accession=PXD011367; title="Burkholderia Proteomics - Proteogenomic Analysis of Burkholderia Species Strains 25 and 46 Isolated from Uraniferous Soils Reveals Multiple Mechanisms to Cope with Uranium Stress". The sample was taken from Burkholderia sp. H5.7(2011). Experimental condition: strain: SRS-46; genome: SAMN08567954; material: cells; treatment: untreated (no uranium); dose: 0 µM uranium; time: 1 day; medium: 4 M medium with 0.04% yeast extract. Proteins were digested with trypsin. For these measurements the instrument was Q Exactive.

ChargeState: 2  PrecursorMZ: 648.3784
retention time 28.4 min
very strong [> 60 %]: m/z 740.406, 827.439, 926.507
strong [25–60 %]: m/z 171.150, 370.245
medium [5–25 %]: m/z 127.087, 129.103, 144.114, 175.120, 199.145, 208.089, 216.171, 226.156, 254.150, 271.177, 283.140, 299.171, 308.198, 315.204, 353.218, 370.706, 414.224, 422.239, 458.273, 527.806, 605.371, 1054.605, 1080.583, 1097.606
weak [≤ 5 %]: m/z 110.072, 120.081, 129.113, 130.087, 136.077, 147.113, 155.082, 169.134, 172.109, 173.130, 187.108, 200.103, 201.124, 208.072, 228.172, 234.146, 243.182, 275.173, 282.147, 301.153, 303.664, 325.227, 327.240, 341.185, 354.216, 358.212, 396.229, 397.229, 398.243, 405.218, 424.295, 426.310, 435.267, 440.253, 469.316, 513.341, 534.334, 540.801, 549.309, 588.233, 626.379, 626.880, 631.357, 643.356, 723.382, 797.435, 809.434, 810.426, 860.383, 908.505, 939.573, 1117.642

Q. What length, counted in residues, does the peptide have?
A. Length: 12 residues.

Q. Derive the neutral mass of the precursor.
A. The neutral mass is 1294.742 Da, from (m/z − 1.00728) × 2.

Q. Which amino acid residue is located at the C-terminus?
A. The residue is arginine (R).

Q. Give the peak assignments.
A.
ion	m/z
y1 +R	175.120
y4 +SPV	458.273
y6 +NA	643.356
y7 +P	740.406
y7++	370.706
y8 +S	827.439
y8++	414.224
y9 +V	926.507
y10 +K(+43.01)	1097.606
y10++	549.309
b2 +VV	199.145
b3 +K(+43.01)	370.245
b4 +V	469.316
y3-NH3	354.216
y7-NH3	723.382
y8-H2O	809.434
y8-H2O++	405.218
y9-H2O	908.505
y10-NH3	1080.583
y10-NH3++	540.801
b3-NH3	353.218
a2	171.150
VS internal	187.108
VK(+43.01)-CO internal	243.182
VK(+43.01) internal	271.177
PNA internal	283.140
K(+43.01)VS internal	358.212
immonium R	129.113

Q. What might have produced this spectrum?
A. VVK(+43.01)VSPNASPVR, probability 90%

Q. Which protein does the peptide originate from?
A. YhbY family RNA-binding protein (JAO13_11230, A0A8I1AT18, Burkholderia cepacia), residues 126 to 137; it is shared, with other genes numbering 15.

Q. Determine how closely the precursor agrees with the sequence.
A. The calculated m/z equals 648.3751; accordingly, the error equals +5.0 ppm.

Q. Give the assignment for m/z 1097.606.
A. What appears at m/z 1097.606 is y10, namely the last 10 residues (KVSPNASPVR), charge 1+.